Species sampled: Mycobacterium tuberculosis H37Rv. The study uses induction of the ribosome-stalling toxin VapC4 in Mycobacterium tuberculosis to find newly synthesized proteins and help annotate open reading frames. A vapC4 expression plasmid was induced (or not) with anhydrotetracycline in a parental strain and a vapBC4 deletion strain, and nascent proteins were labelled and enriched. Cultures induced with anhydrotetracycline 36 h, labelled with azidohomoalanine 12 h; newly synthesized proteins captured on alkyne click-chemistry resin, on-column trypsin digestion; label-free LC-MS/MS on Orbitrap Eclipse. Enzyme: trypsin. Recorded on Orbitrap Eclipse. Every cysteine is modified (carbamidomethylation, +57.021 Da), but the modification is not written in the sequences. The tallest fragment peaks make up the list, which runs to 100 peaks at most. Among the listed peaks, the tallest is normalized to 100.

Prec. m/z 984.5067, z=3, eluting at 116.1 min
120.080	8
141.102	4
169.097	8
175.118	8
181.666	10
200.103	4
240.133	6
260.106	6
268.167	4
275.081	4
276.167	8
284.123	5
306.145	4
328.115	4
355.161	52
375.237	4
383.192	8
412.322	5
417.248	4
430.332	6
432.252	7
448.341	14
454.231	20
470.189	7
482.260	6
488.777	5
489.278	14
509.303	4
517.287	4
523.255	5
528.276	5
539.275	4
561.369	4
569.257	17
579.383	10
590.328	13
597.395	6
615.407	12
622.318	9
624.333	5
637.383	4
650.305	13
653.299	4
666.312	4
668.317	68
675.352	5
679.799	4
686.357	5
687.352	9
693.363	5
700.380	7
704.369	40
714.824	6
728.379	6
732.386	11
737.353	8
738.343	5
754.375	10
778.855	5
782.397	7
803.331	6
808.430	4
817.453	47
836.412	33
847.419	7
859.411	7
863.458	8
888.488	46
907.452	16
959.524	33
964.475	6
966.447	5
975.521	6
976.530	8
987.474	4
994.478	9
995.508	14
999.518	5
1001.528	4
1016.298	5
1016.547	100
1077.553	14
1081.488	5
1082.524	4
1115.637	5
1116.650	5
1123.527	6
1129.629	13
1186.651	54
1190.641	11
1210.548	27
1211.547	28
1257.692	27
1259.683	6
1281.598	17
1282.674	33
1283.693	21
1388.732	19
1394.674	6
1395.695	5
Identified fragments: {"175.12": "y_1", "276.17": "y_2", "375.24": "y_3", "432.25": "y_4", "489.28": "y_5", "590.33": "y_6", "704.37": "y_7", "817.45": "y_8", "888.49": "y_9", "959.52": "y_10", "1016.55": "y_11", "1129.63": "y_12", "1186.65": "y_13", "1257.69": "y_14", "1388.73": "y_15", "383.19": "b_4", "454.23": "b_5", "569.26": "b_6", "666.31": "b_7", "737.35": "b_8", "836.41": "b_9", "907.45": "b_10", "964.48": "b_11", "1077.55": "b_12", "1190.64": "b_13", "686.36": "y_7-H2O", "999.52": "y_11-NH3", "141.10": "int(PA-CO)", "169.10": "int(PA)", "200.10": "int(GAA)", "240.13": "int(PAA)", "260.11": "int(MAG)", "268.17": "int(PAV)", "275.08": "int(GCG)", "284.12": "int(DPA)", "355.16": "int(DPAA)", "523.26": "int(PAADPA)"}
Peptide call: VDPAADPAVAGLLGCGVMAGLGAAINTGGVTR (very high)
Mods: only the fixed ones
Precursor error: -0.7 ppm
Measured neutral mass: 2950.498 Da
Stretches of unproven order: V1-A4, G14-V17
Further peaks fit a co-eluting peptide: ERELPEPDDEFAQLASEFDSIDELR, 3+, precursor 984.12. Ions: y_3 417.25, b_4 528.28, y_6 732.39, b_6 754.38, y_7 847.42, b_8 966.45, y_8 994.48, y_9 1123.53, y_11 1281.60, y_12 1394.67